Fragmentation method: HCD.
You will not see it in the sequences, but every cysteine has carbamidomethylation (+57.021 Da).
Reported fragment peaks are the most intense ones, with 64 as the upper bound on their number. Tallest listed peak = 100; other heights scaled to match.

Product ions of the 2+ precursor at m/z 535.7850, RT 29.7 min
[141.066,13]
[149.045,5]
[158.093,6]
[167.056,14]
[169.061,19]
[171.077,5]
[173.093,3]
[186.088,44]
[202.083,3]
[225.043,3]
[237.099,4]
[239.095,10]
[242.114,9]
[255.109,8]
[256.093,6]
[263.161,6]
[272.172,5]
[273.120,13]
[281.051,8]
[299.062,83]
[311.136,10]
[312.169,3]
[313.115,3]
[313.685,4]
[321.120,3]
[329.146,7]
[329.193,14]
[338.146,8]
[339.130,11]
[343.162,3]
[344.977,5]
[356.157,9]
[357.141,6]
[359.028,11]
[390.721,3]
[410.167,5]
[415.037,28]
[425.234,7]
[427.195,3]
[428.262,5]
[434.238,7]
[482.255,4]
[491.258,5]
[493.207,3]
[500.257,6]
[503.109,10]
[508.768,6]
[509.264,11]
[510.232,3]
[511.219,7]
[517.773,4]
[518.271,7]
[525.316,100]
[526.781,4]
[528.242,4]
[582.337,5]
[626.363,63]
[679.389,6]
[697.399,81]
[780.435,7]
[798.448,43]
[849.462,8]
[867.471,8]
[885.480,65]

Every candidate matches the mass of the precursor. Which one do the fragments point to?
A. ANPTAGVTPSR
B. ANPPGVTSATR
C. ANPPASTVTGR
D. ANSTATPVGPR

Answer D: ANSTATPVGPR. Matched b and y ions per candidate: 3 for A, 4 for B, 3 for C and 12 for D.

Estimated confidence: 0.99
Labelled peaks: 158.093: a2 | 169.061: b2-NH3 | 173.093: internal TA | 186.088: b2 | 202.083: internal NS | 255.109: b3-H2O | 256.093: b3-NH3 | 263.161: y5 2+ | 272.172: y2 | 273.120: b3 | 312.169: y3-NH3 | 313.685: y6 2+ | 329.193: y3 | 356.157: b4-H2O | 357.141: b4-NH3 | 390.721: y8-H2O 2+ | 427.195: b5-H2O | 428.262: y4 | 434.238: y9-H2O 2+ | 491.258: y10-H2O 2+ | 525.316: y5 | 526.781: precursor-H2O 2+ | 528.242: b6-H2O | 626.363: y6 | 679.389: y7-H2O | 697.399: y7 | 780.435: y8-H2O | 798.448: y8 | 867.471: y9-H2O | 885.480: y9